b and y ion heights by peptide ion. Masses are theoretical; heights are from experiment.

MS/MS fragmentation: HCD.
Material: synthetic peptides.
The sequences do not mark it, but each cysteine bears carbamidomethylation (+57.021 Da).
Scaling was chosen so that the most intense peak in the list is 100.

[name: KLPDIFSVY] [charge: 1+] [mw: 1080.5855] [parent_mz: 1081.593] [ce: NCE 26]
|| Peak m/z || Relative intensity || annotation ||
|| 900.519 || 100 || b8 ||
|| 840.414 || 58 || y7 ||
|| 714.419 || 25 || b6 ||
|| 801.451 || 22 || b7 ||
|| 567.350 || 20 || b5 ||
|| 454.266 || 12 || b4 ||
|| 953.498 || 10 || y8 ||
|| 515.250 || 2 || y4 ||
|| 628.334 || 2 || y5 ||
|| 242.186 || 1 || b2 ||

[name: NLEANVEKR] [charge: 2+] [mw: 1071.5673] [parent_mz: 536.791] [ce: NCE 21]
|| Peak m/z || Relative intensity || annotation ||
|| 845.448 || 100 || y7 ||
|| 716.405 || 65 || y6 ||
|| 228.134 || 57 || b2 ||
|| 303.214 || 48 || y2 ||
|| 423.227 || 34 || y7++ ||
|| 770.368 || 27 || b7 ||
|| 357.177 || 23 || b3 ||
|| 479.769 || 22 || y8++ ||
|| 645.368 || 21 || y5 ||
|| 175.119 || 9 || y1 ||
|| 641.325 || 8 || b6 ||
|| 432.257 || 7 || y3 ||
|| 428.214 || 5 || b4 ||
|| 531.325 || 3 || y4 ||

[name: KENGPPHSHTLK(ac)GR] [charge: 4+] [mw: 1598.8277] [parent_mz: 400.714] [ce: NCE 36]
|| Peak m/z || Relative intensity || annotation ||
|| 402.246 || 100 || y3 ||
|| 840.469 || 80 || y7 ||
|| 616.378 || 61 || y5 ||
|| 515.330 || 55 || y4 ||
|| 753.437 || 48 || y6 ||
|| 232.140 || 33 || y2 ||
|| 489.267 || 29 || y8++ ||
|| 175.119 || 26 || y1 ||
|| 429.209 || 25 || b4 ||
|| 537.794 || 20 || y9++ ||
|| 977.528 || 15 || y8 ||
|| 377.222 || 12 || y6++ ||
|| 1074.580 || 12 || y9 ||
|| 372.188 || 6 || b3 ||
|| 420.738 || 5 || y7++ ||
|| 847.406 || 4 || b8 ||
|| 215.108 || 3 || b4++ ||
|| 258.145 || 3 || b2 ||

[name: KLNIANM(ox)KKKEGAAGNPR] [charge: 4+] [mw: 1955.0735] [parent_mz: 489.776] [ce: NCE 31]
|| Peak m/z || Relative intensity || annotation ||
|| 572.305 || 100 || y16+++ ||
|| 514.273 || 44 || y5 ||
|| 443.236 || 43 || y4 ||
|| 610.000 || 29 || y17+++ ||
|| 642.332 || 18 || y7 ||
|| 744.391 || 16 || y14++ ||
|| 272.172 || 14 || y2 ||
|| 771.374 || 11 || y8 ||
|| 386.215 || 9 || y3 ||
|| 450.238 || 8 || y9++ ||
|| 578.333 || 8 || y11++ ||
|| 708.872 || 8 || y13++ ||
|| 242.186 || 7 || b2 ||
|| 496.596 || 7 || y14+++ ||
|| 534.291 || 7 || y15+++ ||
|| 585.310 || 7 || y6 ||
|| 651.851 || 7 || y12++ ||
|| 505.289 || 6 || b14+++ ||
|| 465.266 || 5 || b8++ ||
|| 801.429 || 5 || b7 ||
|| 175.119 || 4 || y1 ||
|| 257.640 || 4 || y5++ ||
|| 469.313 || 4 || b4 ||
|| 481.610 || 4 || b13+++ ||
|| 562.310 || 4 || b16+++ ||
|| 800.933 || 4 || y15++ ||
|| 899.469 || 4 || y9 ||
|| 434.903 || 3 || y12+++ ||
|| 529.313 || 3 || b9++ ||
|| 356.229 || 2 || b3 ||
|| 401.218 || 2 || b7++ ||
|| 472.917 || 2 || y13+++ ||
|| 654.393 || 2 || b6 ||
|| 657.882 || 2 || b11++ ||
|| 857.954 || 2 || y16++ ||
|| 457.931 || 1 || b12+++ ||

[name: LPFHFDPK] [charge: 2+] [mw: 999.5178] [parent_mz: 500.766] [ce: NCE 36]
|| Peak m/z || Relative intensity || annotation ||
|| 244.166 || 100 || y2 ||
|| 147.113 || 23 || y1 ||
|| 757.367 || 14 || b6 ||
|| 211.144 || 7 || b2 ||
|| 495.271 || 5 || b4 ||
|| 643.320 || 5 || y5 ||
|| 790.388 || 4 || y6 ||
|| 506.261 || 2 || y4 ||
|| 642.340 || 2 || b5 ||
|| 887.441 || 2 || y7 ||
|| 359.193 || 1 || y3 ||